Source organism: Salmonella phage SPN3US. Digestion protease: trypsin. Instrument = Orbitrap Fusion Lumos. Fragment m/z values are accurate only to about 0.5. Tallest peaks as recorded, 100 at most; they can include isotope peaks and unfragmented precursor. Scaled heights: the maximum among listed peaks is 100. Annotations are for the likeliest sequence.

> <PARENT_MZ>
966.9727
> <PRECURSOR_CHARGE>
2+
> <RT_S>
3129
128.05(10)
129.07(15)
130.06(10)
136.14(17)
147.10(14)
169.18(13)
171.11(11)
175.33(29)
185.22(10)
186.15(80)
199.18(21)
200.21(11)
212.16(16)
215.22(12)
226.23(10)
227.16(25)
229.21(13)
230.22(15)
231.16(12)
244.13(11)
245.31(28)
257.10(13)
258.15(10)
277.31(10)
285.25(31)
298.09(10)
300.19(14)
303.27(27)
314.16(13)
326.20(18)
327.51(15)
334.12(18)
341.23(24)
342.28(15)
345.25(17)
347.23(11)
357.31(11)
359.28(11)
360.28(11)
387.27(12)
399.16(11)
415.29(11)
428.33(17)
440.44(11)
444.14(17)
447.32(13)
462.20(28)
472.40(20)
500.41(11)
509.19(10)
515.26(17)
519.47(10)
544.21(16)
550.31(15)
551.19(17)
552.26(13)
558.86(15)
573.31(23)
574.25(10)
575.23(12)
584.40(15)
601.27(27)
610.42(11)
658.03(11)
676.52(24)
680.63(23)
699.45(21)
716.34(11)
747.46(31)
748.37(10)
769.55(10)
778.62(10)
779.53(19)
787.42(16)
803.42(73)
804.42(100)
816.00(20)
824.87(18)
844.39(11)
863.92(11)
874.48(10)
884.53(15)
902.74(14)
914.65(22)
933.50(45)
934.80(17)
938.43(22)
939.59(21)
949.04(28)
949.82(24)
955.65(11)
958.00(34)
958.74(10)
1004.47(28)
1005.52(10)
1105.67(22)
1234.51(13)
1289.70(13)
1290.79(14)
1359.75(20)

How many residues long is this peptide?
Peptide length = 19 residues.

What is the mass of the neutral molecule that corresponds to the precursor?
Using (m/z − 1.00728) × 2, the mass is 1931.931 Da.

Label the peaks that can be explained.
147.10: y1 +K | 347.23: y3 +AE | 462.20: y4 +D | 575.23: y5 +I | 676.52: y6 +T | 747.46: y7 +A | 933.50: y9 +SV | 1004.47: y10 +A | 1105.67: y11 +T | 874.48: y17++ | 186.15: b2 +AN | 285.25: b3 +V | 699.45: b7 | 169.18: b2-NH3 | 958.00: p-H2O++ | 748.37: y7 M+1 | 1005.52: y10 M+1

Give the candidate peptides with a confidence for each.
{"ANVPESTETASVATIDAEK": "99%"}